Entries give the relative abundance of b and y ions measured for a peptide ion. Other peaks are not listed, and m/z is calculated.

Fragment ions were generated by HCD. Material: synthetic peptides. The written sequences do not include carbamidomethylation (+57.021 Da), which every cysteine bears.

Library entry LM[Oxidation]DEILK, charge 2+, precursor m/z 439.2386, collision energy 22
- 147.113/0.330 y1
- 260.197/0.150 y2
- 261.127/0.270 b2
- 373.281/0.050 y3
- 376.154/0.050 b3
- 382.697/0.090 y6++
- 502.324/0.080 y4
- 505.196/0.130 b4
- 617.350/1.000 y5
- 618.280/0.090 b5
- 731.364/0.070 b6
- 764.386/0.740 y6

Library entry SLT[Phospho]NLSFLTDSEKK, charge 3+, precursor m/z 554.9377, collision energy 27
- 147.113/0.150 y1
- 201.123/0.490 b2
- 275.208/0.200 y2
- 354.182/0.210 y6++
- 382.137/0.070 b3
- 410.724/0.100 y7++
- 484.258/0.100 y8++
- 491.282/0.190 y4
- 496.180/0.050 b4
- 527.774/0.270 y9++
- 584.316/0.250 y10++
- 606.309/0.420 y5
- 609.264/0.070 b5
- 641.338/0.320 y11++
- 696.296/0.050 b6
- 707.357/1.000 y6
- 731.845/0.370 y12++
- 820.441/0.330 y7
- 967.509/0.250 y8
- 1054.542/0.230 y9

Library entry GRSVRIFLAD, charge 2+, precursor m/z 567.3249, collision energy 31
- 134.045/0.110 y1
- 205.082/0.320 y2
- 214.130/0.120 b2
- 278.669/0.140 b5++
- 301.162/0.040 b3
- 318.166/0.060 y3
- 335.211/0.050 b6++
- 400.230/0.230 b4
- 408.746/0.140 b7++
- 465.288/0.290 b8++
- 500.806/1.000 b9++
- 556.331/0.030 b5
- 734.420/0.040 y6
- 816.484/0.020 b7
- 833.488/0.090 y7
- 920.520/0.370 y8